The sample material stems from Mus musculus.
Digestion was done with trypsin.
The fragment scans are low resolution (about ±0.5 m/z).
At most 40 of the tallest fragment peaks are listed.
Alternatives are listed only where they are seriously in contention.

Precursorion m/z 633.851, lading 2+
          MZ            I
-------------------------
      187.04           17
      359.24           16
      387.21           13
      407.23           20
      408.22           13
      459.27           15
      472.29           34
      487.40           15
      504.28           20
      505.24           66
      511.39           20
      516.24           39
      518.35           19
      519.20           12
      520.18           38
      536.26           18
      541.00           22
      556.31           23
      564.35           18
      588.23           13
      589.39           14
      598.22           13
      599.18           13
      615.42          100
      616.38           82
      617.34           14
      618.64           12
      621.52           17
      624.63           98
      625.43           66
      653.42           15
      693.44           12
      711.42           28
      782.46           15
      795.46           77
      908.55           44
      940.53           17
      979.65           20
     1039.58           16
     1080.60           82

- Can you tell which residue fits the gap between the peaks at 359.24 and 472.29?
  Delta = 113.05; match: leucine or isoleucine (L/I) (residue mass 113.08).

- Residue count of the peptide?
  The peptide is 13 residues long.

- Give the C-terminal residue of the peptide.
  Alanine (A)

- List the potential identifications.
  IIEEAPAAIATPA
How sure: near certain, 99%
Not ruled out: none close

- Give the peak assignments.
  187.04  y(2)
359.24  y(4)
472.29  y(5)
556.31  b(5)
624.63  precursor-18^2
653.42  b(6)
693.44  y(8)-18
711.42  y(8)
782.46  y(9)
795.46  b(8)
908.55  b(9)
979.65  b(10)
1080.60  b(11)

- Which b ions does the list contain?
  b5, b6, b8, b9, b10 and b11.

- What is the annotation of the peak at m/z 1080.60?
  m/z 1080.60, ion b(11), the first 11 residues (IIEEAPAAIAT), charge 1+.

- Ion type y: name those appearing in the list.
  y2, y4, y5, y8 and y9.

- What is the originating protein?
  Acetyl-CoA carboxylase 1 (Acaca, Q5SWU9), residues 386 to 398.